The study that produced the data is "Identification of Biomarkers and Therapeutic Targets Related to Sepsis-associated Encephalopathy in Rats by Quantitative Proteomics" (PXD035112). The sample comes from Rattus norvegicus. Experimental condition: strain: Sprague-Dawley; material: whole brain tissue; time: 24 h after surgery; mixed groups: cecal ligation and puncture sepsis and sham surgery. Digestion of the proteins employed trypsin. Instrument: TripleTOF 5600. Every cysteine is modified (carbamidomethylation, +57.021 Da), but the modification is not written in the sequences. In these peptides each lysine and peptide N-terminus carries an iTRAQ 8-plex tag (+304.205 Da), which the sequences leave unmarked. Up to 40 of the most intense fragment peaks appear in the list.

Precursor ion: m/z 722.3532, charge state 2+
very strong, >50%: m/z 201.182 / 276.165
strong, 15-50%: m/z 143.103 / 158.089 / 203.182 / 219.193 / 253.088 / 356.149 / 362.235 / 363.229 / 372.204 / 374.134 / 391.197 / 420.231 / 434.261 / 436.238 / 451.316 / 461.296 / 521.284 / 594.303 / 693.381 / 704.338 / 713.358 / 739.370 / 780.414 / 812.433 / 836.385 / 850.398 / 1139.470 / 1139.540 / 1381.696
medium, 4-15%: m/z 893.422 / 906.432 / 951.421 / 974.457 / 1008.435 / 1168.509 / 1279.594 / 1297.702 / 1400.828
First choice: SSDVSWSDTR, confident
Modifications: only the fixed ones
Molecular formula: C53[13C]7H94N17[15N]O23
Calculated mass: 1442.6944 Da
Precursor mass error: -1.8 ppm
Bonds covered: 5 of 9
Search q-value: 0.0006
Source protein: Transcription elongation regulator 1 (Tcerg1, A0ABK0LU61)
Observed mass: 1442.692 Da
What each peak is:
| m/z | ion |
|---|---|
| 276.165 | y2 |
| 693.381 | b4 |
| 594.303 | b3 |
| 391.197 | y3 |
| 850.398 | y7 |
| 713.358 | precursor-H2O^2+ |
| 780.414 | b5 |